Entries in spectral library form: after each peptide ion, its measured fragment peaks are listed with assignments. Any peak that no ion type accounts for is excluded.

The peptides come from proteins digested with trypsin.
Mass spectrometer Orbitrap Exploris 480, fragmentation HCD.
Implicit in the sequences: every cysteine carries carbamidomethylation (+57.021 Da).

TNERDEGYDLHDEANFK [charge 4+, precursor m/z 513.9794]
102.055 614 imm(E)
110.071 983 imm(H)
120.081 418 imm(F)
129.102 836 y1-H2O
130.087 166 y1-NH3
136.076 470 imm(Y)
147.113 298 y1
216.098 173 b2
294.180 128 y2
430.698 516 y7 2+
479.260 116 y4
487.241 702 y8 2+
544.756 296 y9 2+
570.262 124 y14 3+
608.299 111 y5
613.272 534 y15 3+
613.606 738 y15 3+ M+1
626.278 221 y10 2+
651.287 999 y16 3+
654.800 349 y11 2+
723.333 540 y6
860.388 172 y7
Confidence in the match: 0.99